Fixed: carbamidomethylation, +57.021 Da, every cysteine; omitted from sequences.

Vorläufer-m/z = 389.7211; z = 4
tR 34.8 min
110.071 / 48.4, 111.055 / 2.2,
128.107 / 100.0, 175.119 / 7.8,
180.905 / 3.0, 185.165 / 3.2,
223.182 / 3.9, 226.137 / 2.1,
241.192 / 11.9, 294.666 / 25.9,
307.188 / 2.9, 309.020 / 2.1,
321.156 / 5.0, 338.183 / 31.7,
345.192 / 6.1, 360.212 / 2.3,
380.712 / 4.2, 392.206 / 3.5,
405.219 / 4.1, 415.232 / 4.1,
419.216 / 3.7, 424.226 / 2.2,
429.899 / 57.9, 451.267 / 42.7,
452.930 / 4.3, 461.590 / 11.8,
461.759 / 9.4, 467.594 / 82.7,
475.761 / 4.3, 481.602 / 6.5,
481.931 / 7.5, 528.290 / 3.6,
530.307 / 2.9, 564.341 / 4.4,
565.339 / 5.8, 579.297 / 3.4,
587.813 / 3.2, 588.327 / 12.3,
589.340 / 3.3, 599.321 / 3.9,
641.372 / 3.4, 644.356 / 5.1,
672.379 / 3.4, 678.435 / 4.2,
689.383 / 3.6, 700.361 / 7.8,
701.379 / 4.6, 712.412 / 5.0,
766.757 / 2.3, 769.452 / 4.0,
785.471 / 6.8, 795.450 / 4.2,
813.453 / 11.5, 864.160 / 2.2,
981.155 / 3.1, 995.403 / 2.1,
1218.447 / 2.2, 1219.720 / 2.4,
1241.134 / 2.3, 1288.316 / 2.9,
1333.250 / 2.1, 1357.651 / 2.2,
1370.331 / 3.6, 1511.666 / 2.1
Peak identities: 128.107 = a1; 467.594 = y11^3+; 429.899 = y10^3+; 110.071 = Imm-H; 451.267 = y3; 338.183 = y2; 294.666 = y4^2+; 588.327 = y4; 241.192 = a2; 175.119 = y1; 345.192 = y5^2+; 644.356 = y10^2+; 321.156 = y2-17; 380.712 = y6^2+; 689.383 = y5; 392.206 = y9^3+; 579.297 = y9-17^2+; 587.813 = y9^2+; 226.137 = y3^2+
Peptide candidates:
1. [+42.0106]-LLLREEATHIYR [0.99]
Modified residues: acetylation on the N-terminus | Molecular formula: C70H114N20O20 | Mass error: +2.2 ppm | Share of listed intensity explained: 71% | Bond coverage: 9 of 11 | Species: Homo sapiens | Precursor neutral mass: 1554.855 Da | Order not shown by the fragments: R4-E6

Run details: The analysed material came from Homo sapiens. Proteins were proteolysed with trypsin. Fragmented by HCD.